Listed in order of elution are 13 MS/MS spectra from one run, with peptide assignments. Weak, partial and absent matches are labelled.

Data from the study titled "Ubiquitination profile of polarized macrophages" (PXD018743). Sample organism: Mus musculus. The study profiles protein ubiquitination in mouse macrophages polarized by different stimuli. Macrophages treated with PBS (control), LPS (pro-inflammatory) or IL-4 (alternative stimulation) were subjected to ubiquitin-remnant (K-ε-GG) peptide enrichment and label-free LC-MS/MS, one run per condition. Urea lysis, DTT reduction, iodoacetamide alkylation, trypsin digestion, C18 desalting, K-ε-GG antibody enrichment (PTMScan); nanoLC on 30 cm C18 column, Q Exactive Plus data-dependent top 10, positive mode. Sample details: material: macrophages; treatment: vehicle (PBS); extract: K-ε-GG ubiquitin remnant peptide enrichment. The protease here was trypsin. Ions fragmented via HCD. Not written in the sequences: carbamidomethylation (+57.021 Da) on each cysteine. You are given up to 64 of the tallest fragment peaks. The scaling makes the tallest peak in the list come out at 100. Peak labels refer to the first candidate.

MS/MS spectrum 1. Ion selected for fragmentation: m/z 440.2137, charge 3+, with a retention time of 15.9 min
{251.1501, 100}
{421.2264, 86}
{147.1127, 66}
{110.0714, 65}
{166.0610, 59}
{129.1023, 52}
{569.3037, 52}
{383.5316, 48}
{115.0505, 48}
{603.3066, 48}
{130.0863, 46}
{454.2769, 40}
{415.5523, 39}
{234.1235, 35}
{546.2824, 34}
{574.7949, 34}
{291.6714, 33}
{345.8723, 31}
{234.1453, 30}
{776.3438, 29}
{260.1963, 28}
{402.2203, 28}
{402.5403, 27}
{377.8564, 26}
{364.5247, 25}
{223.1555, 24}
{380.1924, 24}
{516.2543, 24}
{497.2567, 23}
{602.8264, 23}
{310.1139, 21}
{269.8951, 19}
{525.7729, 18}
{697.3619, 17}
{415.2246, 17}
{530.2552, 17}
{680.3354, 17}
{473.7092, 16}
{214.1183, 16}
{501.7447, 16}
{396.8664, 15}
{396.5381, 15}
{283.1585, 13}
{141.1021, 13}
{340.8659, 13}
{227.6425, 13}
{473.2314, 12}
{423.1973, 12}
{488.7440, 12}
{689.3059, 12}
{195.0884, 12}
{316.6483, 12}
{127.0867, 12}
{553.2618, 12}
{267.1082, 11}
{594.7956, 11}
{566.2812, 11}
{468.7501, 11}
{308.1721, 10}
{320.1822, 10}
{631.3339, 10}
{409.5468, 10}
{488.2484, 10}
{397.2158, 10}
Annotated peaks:
147.1127: y1
234.1453: y2
316.6483: y6++
689.3059: y7
776.3438: y8
553.2618: y10++
214.1183: b2
129.1023: y1-H2O
130.0863: y1-NH3
195.0884: y4-NH3++
Potential peptides:
* VNSK[+114.0429]SGPEGDSK | 0.90
Formula: C52H87N17O23
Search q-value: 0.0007
Protein match: Ubiquitin-associated protein 1 (Ubap1, Q8BH48)
Residues whose order the peaks leave open: V1-N2, S3-K4, P7-D10

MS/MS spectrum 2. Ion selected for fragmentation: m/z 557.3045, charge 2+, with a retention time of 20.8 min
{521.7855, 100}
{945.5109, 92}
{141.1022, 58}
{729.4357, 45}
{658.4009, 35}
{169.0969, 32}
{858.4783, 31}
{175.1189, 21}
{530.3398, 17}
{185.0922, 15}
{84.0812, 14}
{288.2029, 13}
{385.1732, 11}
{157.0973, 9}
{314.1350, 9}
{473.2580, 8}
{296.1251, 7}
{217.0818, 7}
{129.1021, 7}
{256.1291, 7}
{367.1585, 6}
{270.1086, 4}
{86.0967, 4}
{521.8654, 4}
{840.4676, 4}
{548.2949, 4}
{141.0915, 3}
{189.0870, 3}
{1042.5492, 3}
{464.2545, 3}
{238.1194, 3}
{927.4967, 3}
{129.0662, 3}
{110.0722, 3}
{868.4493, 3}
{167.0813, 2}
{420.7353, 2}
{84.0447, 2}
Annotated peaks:
175.1189: y1
288.2029: y2
530.3398: y3
658.4009: y4
729.4357: y5
858.4783: y6
945.5109: y7
473.2580: y7++
521.7855: y8++
169.0969: b2
256.1291: b3
385.1732: b4
840.4676: y6-H2O
420.7353: y6-H2O++
927.4967: y7-H2O
464.2545: y7-H2O++
238.1194: b3-H2O
367.1585: b4-H2O
141.1022: a2
548.2949: prec-H2O++
157.0973: internal-PS-CO
167.0813: internal-PS-H2O
185.0922: internal-PS
189.0870: internal-SE-CO
217.0818: internal-SE
296.1251: internal-PSE-H2O
314.1350: internal-PSE
84.0447: imm. E-H2O
86.0967: imm. L/I
Potential peptides:
* APSEAQK[+114.0429]IR | 0.99
Formula: C46H80N16O16
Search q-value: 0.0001
Protein match: Ras association domain-containing protein 4 (Rassf4, Q8CB96)
Residues whose order the peaks leave open: none

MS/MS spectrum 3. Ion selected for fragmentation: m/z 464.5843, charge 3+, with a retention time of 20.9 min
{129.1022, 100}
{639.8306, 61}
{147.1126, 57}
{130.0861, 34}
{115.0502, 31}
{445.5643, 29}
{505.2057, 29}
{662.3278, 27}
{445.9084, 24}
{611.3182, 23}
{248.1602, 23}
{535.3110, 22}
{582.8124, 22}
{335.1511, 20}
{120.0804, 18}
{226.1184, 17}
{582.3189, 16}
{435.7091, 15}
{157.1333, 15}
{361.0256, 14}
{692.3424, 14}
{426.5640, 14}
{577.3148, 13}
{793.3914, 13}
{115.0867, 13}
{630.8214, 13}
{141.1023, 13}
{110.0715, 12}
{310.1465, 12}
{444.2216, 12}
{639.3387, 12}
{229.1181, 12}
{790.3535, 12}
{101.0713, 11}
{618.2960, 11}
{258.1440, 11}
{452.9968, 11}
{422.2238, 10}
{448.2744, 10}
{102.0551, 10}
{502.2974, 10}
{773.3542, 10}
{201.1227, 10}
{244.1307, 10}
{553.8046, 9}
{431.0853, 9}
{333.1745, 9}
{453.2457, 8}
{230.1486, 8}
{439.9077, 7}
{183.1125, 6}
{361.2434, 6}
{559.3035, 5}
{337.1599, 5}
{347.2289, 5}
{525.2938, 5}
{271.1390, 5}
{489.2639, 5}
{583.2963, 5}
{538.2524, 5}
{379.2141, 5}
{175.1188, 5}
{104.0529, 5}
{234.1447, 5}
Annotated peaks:
147.1126: y1
248.1602: y2
361.2434: y3
448.2744: y4
577.3148: y5
692.3424: y6
793.3914: y7
582.3189: y9++
639.8306: y10++
229.1181: b2
129.1022: y1-H2O
130.0861: y1-NH3
230.1486: y2-H2O
559.3035: y5-H2O
630.8214: y10-H2O++
453.2457: b3-H2O
201.1227: a2
102.0551: imm. E
Potential peptides:
* LDK[+114.0429]KTDESLTK | 0.80
* LDKK[+114.0429]TDESLTK | 0.20
Same sequence; the site is what is uncertain.
Protein match: Chromodomain-helicase-DNA-binding protein 8 (Chd8, Q09XV5)

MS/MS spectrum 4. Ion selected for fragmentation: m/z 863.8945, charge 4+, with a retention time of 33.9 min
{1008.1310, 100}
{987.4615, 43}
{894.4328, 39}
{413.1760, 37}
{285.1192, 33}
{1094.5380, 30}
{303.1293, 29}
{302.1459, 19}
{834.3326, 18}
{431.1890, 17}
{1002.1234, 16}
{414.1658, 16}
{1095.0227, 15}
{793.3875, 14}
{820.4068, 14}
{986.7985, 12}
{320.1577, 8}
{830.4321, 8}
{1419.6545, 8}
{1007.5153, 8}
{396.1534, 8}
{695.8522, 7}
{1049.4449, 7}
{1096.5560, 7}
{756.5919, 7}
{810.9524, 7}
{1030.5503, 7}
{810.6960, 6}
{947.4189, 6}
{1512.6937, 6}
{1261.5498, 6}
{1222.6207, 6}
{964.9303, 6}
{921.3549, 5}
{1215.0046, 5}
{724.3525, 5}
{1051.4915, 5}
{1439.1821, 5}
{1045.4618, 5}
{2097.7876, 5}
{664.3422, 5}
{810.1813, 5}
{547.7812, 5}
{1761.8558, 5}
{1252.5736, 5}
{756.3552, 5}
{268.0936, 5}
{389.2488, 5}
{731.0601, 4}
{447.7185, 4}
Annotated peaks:
389.2488: y2
664.3422: y4
793.3875: y5
894.4328: y6
447.7185: y6++
1007.5153: y7
1094.5380: y8
547.7812: y8++
1222.6207: y9
695.8522: y11++
724.3525: y12++
1761.8558: y16
987.4615: y18++
1095.0227: y20++
1419.6545: y26++
1008.1310: y28+++
303.1293: b3
431.1890: b4
830.4321: y6-CH4SO
1030.5503: y8-CH4SO
285.1192: b3-H2O
413.1760: b4-H2O
414.1658: b4-NH3
1215.0046: b25-NH3++
Potential peptides:
* SNTQPSSCSSEVSKPDGAGEGPAQSLTEQM[+15.9949]K[+114.0429]K | 0.90
Formula: C137H226N42O58S2
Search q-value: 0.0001
Protein match: Sequestosome-1 (Sqstm1, Q64337)
Residues whose order the peaks leave open: S1-T3, P5-S6, S7-V12, S13-K14, P15-D16, G17-E20, P22-A23, Q29-M30, K31-K32

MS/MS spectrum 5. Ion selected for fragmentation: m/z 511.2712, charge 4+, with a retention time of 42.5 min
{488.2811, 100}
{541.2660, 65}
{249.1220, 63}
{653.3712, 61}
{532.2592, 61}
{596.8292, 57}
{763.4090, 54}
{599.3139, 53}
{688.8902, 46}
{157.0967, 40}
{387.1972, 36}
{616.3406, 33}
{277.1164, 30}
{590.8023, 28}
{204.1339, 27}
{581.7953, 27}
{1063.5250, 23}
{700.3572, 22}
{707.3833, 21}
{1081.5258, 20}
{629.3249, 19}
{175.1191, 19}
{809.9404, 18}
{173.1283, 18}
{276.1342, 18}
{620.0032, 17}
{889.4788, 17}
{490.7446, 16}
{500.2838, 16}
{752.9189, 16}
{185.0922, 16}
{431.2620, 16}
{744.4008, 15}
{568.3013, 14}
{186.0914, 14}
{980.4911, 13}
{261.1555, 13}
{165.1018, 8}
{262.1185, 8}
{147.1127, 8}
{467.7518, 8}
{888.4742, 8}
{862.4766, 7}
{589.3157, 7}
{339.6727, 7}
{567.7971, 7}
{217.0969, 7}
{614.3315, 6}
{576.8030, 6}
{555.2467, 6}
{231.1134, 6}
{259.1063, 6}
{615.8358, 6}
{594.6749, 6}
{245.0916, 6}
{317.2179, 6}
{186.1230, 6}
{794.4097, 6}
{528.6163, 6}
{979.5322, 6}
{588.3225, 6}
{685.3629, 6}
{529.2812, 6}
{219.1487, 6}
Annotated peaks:
147.1127: y1
204.1339: y2
317.2179: y3
431.2620: y5
488.2811: y6
616.3406: y7
763.4090: y8
862.4766: y9
707.3833: b5
794.4097: b6
490.7446: b8++
1081.5258: b9
541.2660: b9++
590.8023: b10++
186.1230: y2-H2O
599.3139: y7-NH3
1063.5250: b9-H2O
532.2592: b9-H2O++
581.7953: b10-H2O++
276.1342: internal-FQ
Potential peptides:
* VK[+114.0429]HEVSGETVVFQGGGLGK | 0.99
Formula: C89H144N26O29
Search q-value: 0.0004
Protein match: Proteasome adapter and scaffold protein ECM29 (Ecpas, Q6PDI5)
Residues whose order the peaks leave open: V1-V5, G7-E8

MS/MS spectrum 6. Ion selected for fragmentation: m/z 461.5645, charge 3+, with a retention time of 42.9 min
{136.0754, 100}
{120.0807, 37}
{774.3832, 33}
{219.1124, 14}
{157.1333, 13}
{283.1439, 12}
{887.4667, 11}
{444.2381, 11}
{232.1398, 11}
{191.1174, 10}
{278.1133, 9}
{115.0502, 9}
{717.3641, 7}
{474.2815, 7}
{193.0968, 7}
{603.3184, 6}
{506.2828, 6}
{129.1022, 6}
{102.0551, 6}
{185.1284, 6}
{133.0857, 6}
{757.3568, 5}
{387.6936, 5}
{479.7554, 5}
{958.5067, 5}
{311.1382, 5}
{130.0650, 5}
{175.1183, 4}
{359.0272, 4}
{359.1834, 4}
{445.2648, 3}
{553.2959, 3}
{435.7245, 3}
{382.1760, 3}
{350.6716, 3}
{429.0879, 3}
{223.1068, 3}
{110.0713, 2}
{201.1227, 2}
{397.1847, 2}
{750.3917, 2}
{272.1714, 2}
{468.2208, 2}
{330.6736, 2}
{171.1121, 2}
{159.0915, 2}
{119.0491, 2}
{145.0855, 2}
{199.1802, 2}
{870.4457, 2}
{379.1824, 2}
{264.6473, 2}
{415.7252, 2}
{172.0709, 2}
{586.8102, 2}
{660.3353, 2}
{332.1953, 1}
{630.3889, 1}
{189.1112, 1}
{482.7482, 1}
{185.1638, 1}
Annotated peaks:
175.1183: y1
232.1398: y2
474.2815: y3
603.3184: y4
717.3641: y5
359.1834: y5++
774.3832: y6
387.6936: y6++
887.4667: y7
444.2381: y7++
958.5067: y8
479.7554: y8++
553.2959: y9++
115.0502: b2
278.1133: b3
350.6716: y5-NH3++
757.3568: y6-NH3
379.1824: y6-NH3++
870.4457: y7-NH3
435.7245: y7-NH3++
157.1333: internal-AL-CO
171.1121: internal-LG
172.0709: internal-GN
185.1284: internal-AL
191.1174: internal-FA-CO
219.1124: internal-FA
283.1439: internal-YF-CO
311.1382: internal-YF
332.1953: internal-FAL
382.1760: internal-YFA
102.0551: imm. E
120.0807: imm. F
136.0754: imm. Y
Potential peptides:
* GGYFALGNEK[+114.0429]GR | 0.99
Formula: C60H91N19O19
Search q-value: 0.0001
Protein match: U3 small nucleolar RNA-associated protein 18 homolog (Utp18, Q5SSI6)
Residues whose order the peaks leave open: none

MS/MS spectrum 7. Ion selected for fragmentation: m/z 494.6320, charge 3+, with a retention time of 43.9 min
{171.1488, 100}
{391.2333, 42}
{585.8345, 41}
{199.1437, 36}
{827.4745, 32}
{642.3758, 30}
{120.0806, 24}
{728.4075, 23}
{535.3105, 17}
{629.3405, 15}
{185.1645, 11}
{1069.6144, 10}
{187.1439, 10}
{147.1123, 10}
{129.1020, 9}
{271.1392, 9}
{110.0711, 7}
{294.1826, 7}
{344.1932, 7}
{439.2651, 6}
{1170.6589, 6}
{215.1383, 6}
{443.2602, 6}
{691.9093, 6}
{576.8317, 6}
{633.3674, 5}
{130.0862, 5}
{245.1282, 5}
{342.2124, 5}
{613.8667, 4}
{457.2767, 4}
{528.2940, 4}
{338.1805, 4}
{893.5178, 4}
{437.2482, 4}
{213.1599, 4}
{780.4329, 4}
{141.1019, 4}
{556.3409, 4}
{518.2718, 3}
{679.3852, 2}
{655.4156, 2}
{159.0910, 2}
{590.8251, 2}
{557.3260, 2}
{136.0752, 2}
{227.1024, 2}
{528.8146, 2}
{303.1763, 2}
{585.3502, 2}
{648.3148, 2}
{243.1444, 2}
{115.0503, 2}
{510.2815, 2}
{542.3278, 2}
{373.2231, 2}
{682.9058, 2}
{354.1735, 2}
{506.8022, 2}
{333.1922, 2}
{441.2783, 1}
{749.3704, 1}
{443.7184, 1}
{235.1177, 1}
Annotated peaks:
147.1123: y1
294.1826: y2
391.2333: y3
528.2940: y4
629.3405: y5
728.4075: y6
827.4745: y7
1069.6144: y8
535.3105: y8++
1170.6589: y9
585.8345: y9++
642.3758: y10++
691.9093: y11++
199.1437: b2
655.4156: b5
129.1020: y1-H2O
130.0862: y1-NH3
373.2231: y3-H2O
510.2815: y4-H2O
576.8317: y9-H2O++
633.3674: y10-H2O++
682.9058: y11-H2O++
171.1488: a2
185.1645: internal-VI-CO
187.1439: internal-IT-CO
213.1599: internal-VI
215.1383: internal-IT
235.1177: internal-HP
245.1282: internal-PF
338.1805: internal-VTH
342.2124: internal-K[+114.0429]V
344.1932: internal-TK[+114.0429]
437.2482: internal-VVTH
439.2651: internal-ITK[+114.0429]-H2O
441.2783: internal-K[+114.0429]VV
443.2602: internal-TK[+114.0429]V
457.2767: internal-ITK[+114.0429]
542.3278: internal-TK[+114.0429]VV
556.3409: internal-VITK[+114.0429]
110.0711: imm. H
120.0806: imm. F
Potential peptides:
* VVITK[+114.0429]VVTHPFK | 0.99
Formula: C70H116N18O17
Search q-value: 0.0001
Protein match: NADPH oxidase 2 (Cybb, Q61093)
Residues whose order the peaks leave open: none

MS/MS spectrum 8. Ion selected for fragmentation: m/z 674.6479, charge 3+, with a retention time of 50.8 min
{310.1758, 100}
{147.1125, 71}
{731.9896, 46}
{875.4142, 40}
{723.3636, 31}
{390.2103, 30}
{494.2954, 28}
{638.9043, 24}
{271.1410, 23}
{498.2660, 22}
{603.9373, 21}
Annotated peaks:
147.1125: y1
310.1758: y2
494.2954: y4
723.3636: y6
390.2103: b2
875.4142: b6
Potential peptides:
* FK[+114.0429]LEENYNM[+15.9949]NDALYK | 0.90
Formula: C89H132N22O30S
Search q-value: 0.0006
Residues whose order the peaks leave open: F1-K2, L3-N6, Y7-M9, N10-D11, A12-L13

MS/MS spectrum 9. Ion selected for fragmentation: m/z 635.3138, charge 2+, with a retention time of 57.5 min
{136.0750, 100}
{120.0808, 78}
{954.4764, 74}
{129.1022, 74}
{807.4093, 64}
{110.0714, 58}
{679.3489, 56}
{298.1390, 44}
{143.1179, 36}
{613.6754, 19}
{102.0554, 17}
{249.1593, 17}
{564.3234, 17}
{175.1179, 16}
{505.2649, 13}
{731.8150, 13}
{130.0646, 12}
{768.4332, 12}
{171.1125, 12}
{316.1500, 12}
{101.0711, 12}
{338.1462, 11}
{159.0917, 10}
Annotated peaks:
175.1179: y1
564.3234: y3
679.3489: y4
807.4093: y5
954.4764: y6
316.1500: b3
298.1390: b3-H2O
101.0711: imm. Q
120.0808: imm. F
Potential peptides:
* DSLFQDFK[+114.0429]R | 0.99
Formula: C56H84N16O18
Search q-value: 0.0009
Protein match: Unconventional myosin-Ig (Myo1g, Q5SUA5)
Residues whose order the peaks leave open: D1-L3, F7-K8

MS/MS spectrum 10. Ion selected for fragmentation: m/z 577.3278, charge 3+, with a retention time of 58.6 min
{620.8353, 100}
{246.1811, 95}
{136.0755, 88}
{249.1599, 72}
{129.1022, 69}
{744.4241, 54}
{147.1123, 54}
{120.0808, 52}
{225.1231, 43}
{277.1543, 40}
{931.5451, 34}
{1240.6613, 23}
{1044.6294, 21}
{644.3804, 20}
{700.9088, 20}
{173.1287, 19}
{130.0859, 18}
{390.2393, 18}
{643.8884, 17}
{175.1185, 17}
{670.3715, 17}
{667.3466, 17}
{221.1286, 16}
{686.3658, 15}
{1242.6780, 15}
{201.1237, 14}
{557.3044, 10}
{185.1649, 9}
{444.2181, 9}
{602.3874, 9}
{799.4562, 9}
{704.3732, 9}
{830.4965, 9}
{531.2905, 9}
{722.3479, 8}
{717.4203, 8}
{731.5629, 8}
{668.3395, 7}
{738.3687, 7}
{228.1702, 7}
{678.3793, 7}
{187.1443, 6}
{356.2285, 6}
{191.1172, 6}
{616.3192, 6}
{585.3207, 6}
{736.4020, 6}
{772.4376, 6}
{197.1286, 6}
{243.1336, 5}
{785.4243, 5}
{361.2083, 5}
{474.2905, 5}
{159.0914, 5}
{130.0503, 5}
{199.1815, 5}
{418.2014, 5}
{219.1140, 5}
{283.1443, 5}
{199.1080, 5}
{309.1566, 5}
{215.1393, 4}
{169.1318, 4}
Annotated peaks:
147.1123: y1
246.1811: y2
361.2083: y3
474.2905: y4
602.3874: y5
717.4203: y6
830.4965: y7
931.5451: y8
1044.6294: y9
643.8884: y10++
700.9088: y11++
744.4241: y12++
130.0503: b1
243.1336: b2
129.1022: y1-H2O
130.0859: y1-NH3
228.1702: y2-H2O
225.1231: b2-H2O
668.3395: b5-H2O
215.1393: a2
444.2181: internal-SNK[+114.0429]
557.3044: internal-LSNK[+114.0429]
Potential peptides:
* [+42.0106]-SLSNK[+114.0429]LTLDKLDVK | 0.99
Formula: C75H132N20O26
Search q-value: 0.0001
Protein match: Phosphoglycerate kinase 1 (Pgk1, P09411)
Residues whose order the peaks leave open: none

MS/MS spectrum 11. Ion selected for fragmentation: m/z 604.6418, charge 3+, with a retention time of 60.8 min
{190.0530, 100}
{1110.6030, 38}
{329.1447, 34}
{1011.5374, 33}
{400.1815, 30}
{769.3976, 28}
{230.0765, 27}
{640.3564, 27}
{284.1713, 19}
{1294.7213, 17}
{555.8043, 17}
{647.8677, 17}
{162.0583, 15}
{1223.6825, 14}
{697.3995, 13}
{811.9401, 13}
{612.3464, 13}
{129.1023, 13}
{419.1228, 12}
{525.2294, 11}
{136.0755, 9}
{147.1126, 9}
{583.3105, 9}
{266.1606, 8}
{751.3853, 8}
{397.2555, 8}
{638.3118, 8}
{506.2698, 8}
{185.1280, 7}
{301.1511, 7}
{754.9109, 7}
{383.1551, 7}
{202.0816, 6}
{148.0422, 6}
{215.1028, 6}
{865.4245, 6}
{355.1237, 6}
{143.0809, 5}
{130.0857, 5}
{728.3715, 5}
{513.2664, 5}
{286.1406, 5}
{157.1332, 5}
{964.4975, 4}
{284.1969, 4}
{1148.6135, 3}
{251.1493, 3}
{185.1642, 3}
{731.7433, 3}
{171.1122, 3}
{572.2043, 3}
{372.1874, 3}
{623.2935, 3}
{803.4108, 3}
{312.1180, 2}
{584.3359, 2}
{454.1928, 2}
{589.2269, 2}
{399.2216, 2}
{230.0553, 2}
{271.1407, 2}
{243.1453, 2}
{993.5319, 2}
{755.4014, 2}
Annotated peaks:
147.1126: y1
284.1713: y2
397.2555: y3
640.3564: y5
769.3976: y6
1011.5374: y7
506.2698: y7++
1110.6030: y8
555.8043: y8++
1223.6825: y9
612.3464: y9++
1294.7213: y10
647.8677: y10++
697.3995: y11++
754.9109: y12++
811.9401: y13++
190.0530: b1
419.1228: b3
589.2269: b5
129.1023: y1-H2O
130.0857: y1-NH3
266.1606: y2-H2O
751.3853: y6-H2O
993.5319: y7-H2O
355.1237: b3-CH4SO
454.1928: b4-CH4SO
525.2294: b5-CH4SO
572.2043: b5-NH3
638.3118: b6-CH4SO
162.0583: a1
583.3105: prec-CH4SO+++
157.1332: internal-AI-CO
171.1122: internal-VA
185.1280: internal-AI
202.0816: internal-ND-CO
215.1028: internal-DV
230.0765: internal-ND
251.1493: internal-LH
284.1969: internal-VAI
286.1406: internal-DVA
329.1447: internal-NDV
372.1874: internal-K[+114.0429]E
399.2216: internal-DVAI
400.1815: internal-NDVA
584.3359: internal-IVK[+114.0429]E
Potential peptides:
* [+42.0106]-M[+15.9949]NDVAIVK[+114.0429]EGWLHK | 0.99
Formula: C80H126N22O24S
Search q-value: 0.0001
Protein match: RAC-alpha serine/threonine-protein kinase (Akt1, P31750)
Residues whose order the peaks leave open: G10-W11

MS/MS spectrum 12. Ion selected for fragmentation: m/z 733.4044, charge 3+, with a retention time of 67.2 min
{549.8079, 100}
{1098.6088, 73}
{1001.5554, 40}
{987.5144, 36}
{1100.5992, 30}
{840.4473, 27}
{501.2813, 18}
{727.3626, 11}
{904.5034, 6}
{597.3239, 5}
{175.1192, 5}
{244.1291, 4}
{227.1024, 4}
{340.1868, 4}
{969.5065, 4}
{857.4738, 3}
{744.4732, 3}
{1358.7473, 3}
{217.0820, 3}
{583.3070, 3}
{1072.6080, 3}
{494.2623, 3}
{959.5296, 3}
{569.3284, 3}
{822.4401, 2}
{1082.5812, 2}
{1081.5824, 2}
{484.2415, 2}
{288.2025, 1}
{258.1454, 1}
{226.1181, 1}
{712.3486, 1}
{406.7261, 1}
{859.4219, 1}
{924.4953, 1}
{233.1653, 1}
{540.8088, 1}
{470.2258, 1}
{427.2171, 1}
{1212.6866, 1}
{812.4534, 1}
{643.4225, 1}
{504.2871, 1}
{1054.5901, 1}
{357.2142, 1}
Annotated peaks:
175.1192: y1
288.2025: y2
643.4225: y4
744.4732: y5
904.5034: y6
1001.5554: y7
501.2813: y7++
1098.6088: y8
549.8079: y8++
244.1291: b2
470.2258: b4
583.3070: b5
727.3626: b7
840.4473: b8
987.5144: b9
494.2623: b9++
1100.5992: b10
1081.5824: y8-NH3
226.1181: b2-H2O
227.1024: b2-NH3
822.4401: b8-H2O
969.5065: b9-H2O
1082.5812: b10-H2O
812.4534: a8
1072.6080: a10
258.1454: internal-LSG
340.1868: internal-PEL
427.2171: internal-PELS
484.2415: internal-PELSG
597.3239: internal-PELSGI
Potential peptides:
* KDPELSGIFLPPCTK[+114.0429]LLR | 0.99
Formula: C99H164N26O28S
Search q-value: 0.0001
Protein match: AP-1 complex subunit gamma-like 2 (Ap1g2, O88512)
Residues whose order the peaks leave open: K1-D2, P3-E4, S6-G7, K15-L16

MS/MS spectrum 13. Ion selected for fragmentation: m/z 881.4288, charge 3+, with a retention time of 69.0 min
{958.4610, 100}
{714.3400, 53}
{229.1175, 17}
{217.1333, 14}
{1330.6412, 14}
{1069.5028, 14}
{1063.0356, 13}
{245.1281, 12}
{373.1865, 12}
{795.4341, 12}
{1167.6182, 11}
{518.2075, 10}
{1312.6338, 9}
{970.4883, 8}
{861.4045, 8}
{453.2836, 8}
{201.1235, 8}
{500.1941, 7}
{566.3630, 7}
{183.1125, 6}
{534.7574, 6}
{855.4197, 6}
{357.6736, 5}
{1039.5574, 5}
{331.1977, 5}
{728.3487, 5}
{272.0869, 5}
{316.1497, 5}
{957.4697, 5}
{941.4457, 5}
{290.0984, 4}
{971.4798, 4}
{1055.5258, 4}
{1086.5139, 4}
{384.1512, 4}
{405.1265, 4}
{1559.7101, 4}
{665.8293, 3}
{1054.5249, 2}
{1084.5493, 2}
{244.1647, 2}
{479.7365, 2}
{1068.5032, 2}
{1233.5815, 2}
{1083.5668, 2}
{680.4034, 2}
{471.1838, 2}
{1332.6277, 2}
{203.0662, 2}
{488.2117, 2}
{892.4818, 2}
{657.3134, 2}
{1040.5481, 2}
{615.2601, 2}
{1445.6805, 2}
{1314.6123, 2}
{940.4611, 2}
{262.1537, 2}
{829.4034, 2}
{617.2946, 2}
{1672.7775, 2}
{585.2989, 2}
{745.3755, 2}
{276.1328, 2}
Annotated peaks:
244.1647: y2
331.1977: y3
714.3400: y7
357.6736: y7++
861.4045: y8
958.4610: y9
479.7365: y9++
1086.5139: y10
1233.5815: y11
1330.6412: y12
665.8293: y12++
1559.7101: y14
1063.0356: y18++
229.1175: b2
316.1497: b3
518.2075: b5
615.2601: b6
728.3487: b7
970.4883: b8
1083.5668: b9
1312.6338: b11
1068.5032: y10-H2O
534.7574: y10-H2O++
657.3134: y12-NH3++
1054.5249: y18-NH3++
500.1941: b5-H2O
201.1235: a2
203.0662: internal-DS
217.1333: internal-PF-CO
245.1281: internal-PF
272.0869: internal-DSS-H2O
276.1328: internal-FQ
290.0984: internal-DSS
373.1865: internal-PFQ
384.1512: internal-PGND
405.1265: internal-DSSD
453.2836: internal-PLK[+114.0429]
471.1838: internal-PGNDS
488.2117: internal-DPFQ
566.3630: internal-PLK[+114.0429]L
585.2989: internal-K[+114.0429]LND
680.4034: internal-PLK[+114.0429]LN
795.4341: internal-PLK[+114.0429]LND
Potential peptides:
* LDSSDPLK[+114.0429]LNDPFQPFPGNDSPK | 0.99
Formula: C117H176N30O40
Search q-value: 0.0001
Protein match: Epidermal growth factor receptor substrate 15 (Eps15, P42567)
Residues whose order the peaks leave open: L1-D2, S4-D5, N10-D11, P17-D20, P22-K23